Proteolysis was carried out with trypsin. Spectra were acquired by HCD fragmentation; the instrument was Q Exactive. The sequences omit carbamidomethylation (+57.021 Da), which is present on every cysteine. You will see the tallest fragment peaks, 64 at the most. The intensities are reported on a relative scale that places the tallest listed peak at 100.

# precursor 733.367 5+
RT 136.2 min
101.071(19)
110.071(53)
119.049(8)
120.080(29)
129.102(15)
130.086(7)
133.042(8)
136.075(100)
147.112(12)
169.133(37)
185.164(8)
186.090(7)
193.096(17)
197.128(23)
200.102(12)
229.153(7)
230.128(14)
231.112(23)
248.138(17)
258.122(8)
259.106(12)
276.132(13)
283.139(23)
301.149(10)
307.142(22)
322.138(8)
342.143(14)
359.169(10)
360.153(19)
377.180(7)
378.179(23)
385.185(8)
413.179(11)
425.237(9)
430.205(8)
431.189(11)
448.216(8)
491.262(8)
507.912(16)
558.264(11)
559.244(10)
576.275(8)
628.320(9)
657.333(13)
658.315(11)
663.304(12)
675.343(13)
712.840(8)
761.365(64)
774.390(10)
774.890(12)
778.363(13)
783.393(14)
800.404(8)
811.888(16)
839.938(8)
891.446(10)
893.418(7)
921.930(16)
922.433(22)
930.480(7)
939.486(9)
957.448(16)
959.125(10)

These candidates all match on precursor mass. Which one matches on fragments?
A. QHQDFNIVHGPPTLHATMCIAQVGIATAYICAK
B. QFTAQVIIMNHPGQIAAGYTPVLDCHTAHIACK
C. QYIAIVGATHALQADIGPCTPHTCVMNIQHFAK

The answer is QFTAQVIIMNHPGQIAAGYTPVLDCHTAHIACK, option B.

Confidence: confident
Assigned peaks: 101.07 [a1], 110.07 [immonium H], 120.08 [immonium F], 129.10 [y1-H2O], 130.09 [y1-NH3], 133.04 [immonium C(cam)], 136.08 [immonium Y], 147.11 [y1], 169.13 [int(PV-CO)], 197.13 [int(PV)], 200.10 [int(AQ)], 248.14 [a2], 258.12 [b2-H2O], 259.11 [b2-NH3], 276.13 [b2], 283.14 [int(PGQ)], 301.15 [int(TAQ)], 307.14 [y2], 322.14 [int(GYT)], 359.17 [b3-H2O], 360.15 [b3-NH3], 377.18 [b3], 378.18 [y3], 425.24 [int(PVLD)], 430.21 [b4-H2O], 431.19 [b4-NH3], 448.22 [b4], 491.26 [y4], 507.91 [y13+++], 558.26 [b5-H2O], 559.24 [b5-NH3], 576.28 [b5], 628.32 [y5], 657.33 [b6-H2O], 658.32 [b6-NH3], 663.30 [y11++], 675.34 [b6], 712.84 [y12++], 761.37 [y13++], 774.39 [b14-H2O++], 774.89 [b14-H2O++ isotope], 783.39 [b14++], 800.40 [y7], 811.89 [y14++], 839.94 [b15++], 893.42 [y15++], 921.93 [y16++], 922.43 [y16++ isotope], 930.48 [b18-H2O++], 939.49 [b18++], 957.45 [y17++], 959.13 [y26+++]